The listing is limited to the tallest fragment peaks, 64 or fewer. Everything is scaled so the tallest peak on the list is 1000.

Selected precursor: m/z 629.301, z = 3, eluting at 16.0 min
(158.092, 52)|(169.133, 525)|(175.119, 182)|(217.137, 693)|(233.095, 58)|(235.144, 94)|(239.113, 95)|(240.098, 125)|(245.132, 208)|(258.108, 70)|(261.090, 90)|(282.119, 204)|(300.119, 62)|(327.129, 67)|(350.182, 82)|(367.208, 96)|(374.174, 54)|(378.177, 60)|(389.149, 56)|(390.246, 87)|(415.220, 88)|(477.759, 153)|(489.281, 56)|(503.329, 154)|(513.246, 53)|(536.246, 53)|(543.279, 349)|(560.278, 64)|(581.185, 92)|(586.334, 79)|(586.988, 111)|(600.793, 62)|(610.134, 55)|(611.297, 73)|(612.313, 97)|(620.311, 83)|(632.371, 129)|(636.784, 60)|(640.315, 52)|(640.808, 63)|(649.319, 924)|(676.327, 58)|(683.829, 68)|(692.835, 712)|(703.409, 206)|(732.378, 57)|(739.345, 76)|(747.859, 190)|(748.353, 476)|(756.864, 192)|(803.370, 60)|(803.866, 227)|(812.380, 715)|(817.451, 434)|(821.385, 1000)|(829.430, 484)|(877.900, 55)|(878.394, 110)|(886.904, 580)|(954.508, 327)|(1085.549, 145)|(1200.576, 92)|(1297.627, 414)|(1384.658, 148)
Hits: {"IMEQSPDMHNAEISKR": "99%"}
Theoretical neutral mass: 1884.8822 Da
Explained intensity: 75%
Backbone bonds with an ion: 14 of 15
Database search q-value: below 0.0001
Precursor neutral mass: 1884.881 Da
Residues the ladder does not order: S14-K15
Matched peaks: 175.12: y1, 390.25: y3, 503.33: y4, 632.37: y5, 703.41: y6, 817.45: y7, 954.51: y8, 477.76: y8++, 1085.55: y9, 543.28: y9++, 1200.58: y10, 600.79: y10++, 1297.63: y11, 649.32: y11++, 1384.66: y12, 692.84: y12++, 756.86: y13++, 821.39: y14++, 886.90: y15++, 245.13: b2, 374.17: b3, 158.09: y1-NH3, 640.32: y11-H2O++, 640.81: y11-NH3++, 683.83: y12-H2O++, 747.86: y13-H2O++, 748.35: y13-NH3++, 812.38: y14-H2O++, 877.90: y15-H2O++, 878.39: y15-NH3++, 217.14: a2, 233.10: int(ME-CO), 240.10: int(EQ-H2O), 258.11: int(EQ), 261.09: int(ME), 300.12: int(SPD), 389.15: int(MEQ)

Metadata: Taxonomy: Homo sapiens. The sample: strain: JVM2; material: nuclear protein extract; genotype: BioID2-SOX11 fusion; treatment: doxycycline 0.1 ug/mL and biotin 50 uM; time: 24 h; extract: streptavidin pull-down of biotinylated proteins. The digestion used trypsin. The instrument in this experiment was Orbitrap Fusion Lumos; ions were fragmented by HCD.